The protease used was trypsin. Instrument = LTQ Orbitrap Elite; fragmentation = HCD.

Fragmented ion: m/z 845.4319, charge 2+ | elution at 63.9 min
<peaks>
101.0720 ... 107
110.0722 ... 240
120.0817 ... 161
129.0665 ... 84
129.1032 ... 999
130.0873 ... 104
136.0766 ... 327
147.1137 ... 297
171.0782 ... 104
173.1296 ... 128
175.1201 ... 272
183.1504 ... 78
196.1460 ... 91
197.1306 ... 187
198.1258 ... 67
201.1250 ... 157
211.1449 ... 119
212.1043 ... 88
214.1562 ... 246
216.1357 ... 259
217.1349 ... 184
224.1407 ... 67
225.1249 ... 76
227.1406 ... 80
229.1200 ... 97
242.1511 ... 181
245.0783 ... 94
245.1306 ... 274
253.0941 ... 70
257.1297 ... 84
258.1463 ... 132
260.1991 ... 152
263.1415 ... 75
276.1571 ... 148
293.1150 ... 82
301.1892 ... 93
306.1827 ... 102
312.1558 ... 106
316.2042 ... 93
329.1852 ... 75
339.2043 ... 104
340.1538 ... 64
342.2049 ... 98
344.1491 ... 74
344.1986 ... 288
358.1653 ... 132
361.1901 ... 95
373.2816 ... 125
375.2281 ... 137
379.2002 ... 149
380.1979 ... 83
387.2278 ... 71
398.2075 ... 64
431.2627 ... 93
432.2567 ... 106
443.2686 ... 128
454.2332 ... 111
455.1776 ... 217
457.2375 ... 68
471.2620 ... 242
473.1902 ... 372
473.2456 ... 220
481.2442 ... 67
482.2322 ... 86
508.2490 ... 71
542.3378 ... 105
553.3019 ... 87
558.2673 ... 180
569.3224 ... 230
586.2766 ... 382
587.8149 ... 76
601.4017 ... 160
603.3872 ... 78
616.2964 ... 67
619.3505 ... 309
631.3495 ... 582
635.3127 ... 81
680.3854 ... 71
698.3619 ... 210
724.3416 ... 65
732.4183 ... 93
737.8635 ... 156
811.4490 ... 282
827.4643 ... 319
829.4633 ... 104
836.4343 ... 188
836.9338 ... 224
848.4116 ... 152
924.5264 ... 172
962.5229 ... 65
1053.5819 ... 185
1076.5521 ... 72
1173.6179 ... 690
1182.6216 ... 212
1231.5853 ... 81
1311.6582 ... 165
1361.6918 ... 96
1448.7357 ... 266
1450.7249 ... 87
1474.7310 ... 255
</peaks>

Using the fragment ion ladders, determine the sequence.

The 2+ precursor ion, m/z 845.4319, has neutral mass 1688.849 Da.

y fragments, read from the C-terminus, starting with one water and one proton (19.018):
y1 175.1201: +156.1023 = R
y? 432.2567: +257.1366 = a gap (could be E + K, or R + T, in either order)
y? 569.3224: +137.0657 = H
y? 698.3619: +129.0395 = E
y? 811.4490: +113.0871 = L/I
y? 924.5264: +113.0774 = L/I
y? 1053.5819: +129.0555 = E
y? 1182.6216: +129.0397 = E
y? 1311.6582: +129.0366 = E
y? 1474.7310: +163.0728 = Y
Going from the last y ion to the whole peptide (MH+): 215.13 = a gap (could be K + S, in either order)

b ladder, starting at 1.007 for a proton, read from the N-terminus:
b2 216.1357: +215.1284 = a gap (could be K + S, in either order)
b3 379.2002: +163.0645 = Y
b4 508.2490: +129.0488 = E

Together the steps give <215.1284>YEEELLEH<257.1366>R, with each open stretch written as its mass. Each L may be isoleucine.

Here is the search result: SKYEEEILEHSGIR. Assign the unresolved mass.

Gap 215.1284 -> SK (215.127)
Gap 257.1366 -> SGI (257.138)
Peptide mass: 1688.837 Da (calculated).

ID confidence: 99%
Peak labels: 110.0722 is Imm-H; 136.0766 is Imm-Y; 175.1201 is y1; 198.1258 is b2-H2O; 216.1357 is b2; 258.1463 is internal-SGI; 361.1901 is b3-H2O; 379.2002 is b3; 380.1979 is internal-LEH; 432.2567 is y4; 508.2490 is b4; 569.3224 is y5; 698.3619 is y6; 737.8635 is y12++; 811.4490 is y7; 836.4343 is prec-H2O++; 836.9338 is prec-NH3++; 924.5264 is y8; 1053.5819 is y9; 1182.6216 is y10; 1311.6582 is y11; 1474.7310 is y12